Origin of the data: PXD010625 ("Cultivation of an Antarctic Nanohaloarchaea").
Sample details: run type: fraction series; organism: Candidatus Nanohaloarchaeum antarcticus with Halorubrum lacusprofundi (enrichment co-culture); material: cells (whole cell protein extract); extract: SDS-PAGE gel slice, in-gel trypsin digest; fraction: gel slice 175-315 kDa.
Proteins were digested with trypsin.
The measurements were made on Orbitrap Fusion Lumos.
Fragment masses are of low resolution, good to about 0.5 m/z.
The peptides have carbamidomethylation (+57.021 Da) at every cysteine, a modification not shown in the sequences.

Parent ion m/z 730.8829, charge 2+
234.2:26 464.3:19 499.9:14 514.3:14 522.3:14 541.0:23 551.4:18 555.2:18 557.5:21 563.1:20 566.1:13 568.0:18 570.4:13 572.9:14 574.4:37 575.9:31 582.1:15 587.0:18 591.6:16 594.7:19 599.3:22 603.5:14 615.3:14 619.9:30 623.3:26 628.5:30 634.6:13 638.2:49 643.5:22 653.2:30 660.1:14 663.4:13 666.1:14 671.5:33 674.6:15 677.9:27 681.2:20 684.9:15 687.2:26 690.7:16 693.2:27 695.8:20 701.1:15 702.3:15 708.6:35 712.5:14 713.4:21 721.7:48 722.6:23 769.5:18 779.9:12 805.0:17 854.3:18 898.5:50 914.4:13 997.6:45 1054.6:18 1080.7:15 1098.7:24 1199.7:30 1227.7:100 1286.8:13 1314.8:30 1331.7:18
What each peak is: 234.2 = y2 +SK, 464.3 = y4 +TE, 574.4 = y10^2+, 674.6 = y12^2+ +AE, 599.3 = b5, 769.5 = b7 +GI, 898.5 = b8 +E, 997.6 = b9 +V, 1098.7 = b10 +T, 1227.7 = b11 +E, 1314.8 = b12 +S, 1080.7 = b10-18, 721.7 = precursor-18^2+
Interpretation: LAEERGIEVTESK - 99%
Chemical formula: C61H105N17O24
Monoisotopic mass: 1459.7518 Da
Bonds covered: 9 of 12
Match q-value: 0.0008
Observed mass: 1459.751 Da